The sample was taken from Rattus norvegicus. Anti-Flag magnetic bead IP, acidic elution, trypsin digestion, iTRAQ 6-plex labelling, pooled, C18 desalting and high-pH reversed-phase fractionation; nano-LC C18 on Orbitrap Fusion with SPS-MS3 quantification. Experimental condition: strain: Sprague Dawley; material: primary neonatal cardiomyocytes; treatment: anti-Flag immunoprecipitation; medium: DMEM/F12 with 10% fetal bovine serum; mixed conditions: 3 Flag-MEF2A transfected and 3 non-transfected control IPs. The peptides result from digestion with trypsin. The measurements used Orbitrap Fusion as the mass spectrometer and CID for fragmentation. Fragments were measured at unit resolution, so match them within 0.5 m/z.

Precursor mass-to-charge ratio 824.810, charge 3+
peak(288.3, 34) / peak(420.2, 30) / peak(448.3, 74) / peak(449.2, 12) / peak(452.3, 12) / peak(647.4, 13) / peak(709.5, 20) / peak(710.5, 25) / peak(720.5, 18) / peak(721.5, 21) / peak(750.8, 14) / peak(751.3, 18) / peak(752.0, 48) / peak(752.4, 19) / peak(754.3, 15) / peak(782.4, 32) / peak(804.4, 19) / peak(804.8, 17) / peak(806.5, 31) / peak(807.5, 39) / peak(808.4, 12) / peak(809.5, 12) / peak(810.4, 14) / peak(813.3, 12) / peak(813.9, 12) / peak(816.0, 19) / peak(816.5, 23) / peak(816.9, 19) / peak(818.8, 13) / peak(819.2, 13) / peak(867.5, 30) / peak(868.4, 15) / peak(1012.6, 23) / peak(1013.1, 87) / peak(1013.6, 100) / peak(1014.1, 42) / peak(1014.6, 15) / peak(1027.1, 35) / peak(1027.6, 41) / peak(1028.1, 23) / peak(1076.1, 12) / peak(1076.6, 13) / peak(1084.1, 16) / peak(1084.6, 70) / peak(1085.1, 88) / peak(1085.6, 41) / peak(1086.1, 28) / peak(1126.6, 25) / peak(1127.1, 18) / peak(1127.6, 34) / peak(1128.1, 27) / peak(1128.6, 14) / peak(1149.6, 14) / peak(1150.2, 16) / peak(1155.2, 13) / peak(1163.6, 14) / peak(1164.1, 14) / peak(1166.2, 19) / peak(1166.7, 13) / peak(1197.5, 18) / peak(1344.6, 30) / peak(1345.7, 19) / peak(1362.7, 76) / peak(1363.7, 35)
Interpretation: [+304.2054]-DINVK[+304.2054]WK[+304.2054]IDGSER [90%]
Modifications: an iTRAQ 8-plex tag on the N-terminus, an iTRAQ 8-plex tag on K5 and an iTRAQ 8-plex tag on K7
Formula: C89[13C]21H182N29[15N]3O31
Calculated mass: 2471.4264 Da
Matched intensity: 23%
Backbone bonds with an ion: 5 of 12
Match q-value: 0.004
Order taken from the database: I2-N3, V4-D9, G10-S11
What each peak is: 420.2 is b1+, 448.3 is y4+, 449.2 is y4+ iso1, 647.4 is b3+, 819.2 is precursor-H2O+++, 1013.6 is b9++, 1027.1 is y12++, 1076.1 is b11-H2O++, 1085.1 is b11++, 1150.2 is b12++